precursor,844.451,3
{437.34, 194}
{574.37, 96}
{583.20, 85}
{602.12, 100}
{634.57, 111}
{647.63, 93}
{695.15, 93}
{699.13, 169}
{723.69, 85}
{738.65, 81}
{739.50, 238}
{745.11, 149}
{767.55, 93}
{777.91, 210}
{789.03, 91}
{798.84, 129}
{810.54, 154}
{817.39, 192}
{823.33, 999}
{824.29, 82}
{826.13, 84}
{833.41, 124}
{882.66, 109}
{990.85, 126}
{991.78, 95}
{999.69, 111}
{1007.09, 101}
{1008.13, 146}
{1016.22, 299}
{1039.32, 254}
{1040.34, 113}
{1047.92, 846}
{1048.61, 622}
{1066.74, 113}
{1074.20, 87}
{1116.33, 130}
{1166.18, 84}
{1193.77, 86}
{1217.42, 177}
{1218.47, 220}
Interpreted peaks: 1047.92 y_18++; 1016.22 b_18++; 777.91 y_20+++; 437.34 b_4; 817.39 y_14++; 699.13 y_18+++; 999.69 y_17++; 1007.09 b_18-H2O++; 1166.18 y_20++
Putative IDs:
  SIVHPSYNSNTLNN[+0.9840]DIM[+15.9949]LIKLK: 25%
  SIVHPSYNSN[+0.9840]TLNNDIM[+15.9949]LIKLK: 20%
  SIVHPSYNSNTLN[+0.9840]NDIM[+15.9949]LIKLK: 20%
  SIVHPSYN[+0.9840]SNTLNNDIM[+15.9949]LIKLK: 10%
The site of the modification is ambiguous.
Measured neutral mass: 2530.331 Da

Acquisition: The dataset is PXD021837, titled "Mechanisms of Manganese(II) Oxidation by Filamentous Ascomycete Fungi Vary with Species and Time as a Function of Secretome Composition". For digestion, trypsin was used. Mass spectrometer used: LTQ Orbitrap. Fragment m/z values are accurate only to about 0.5.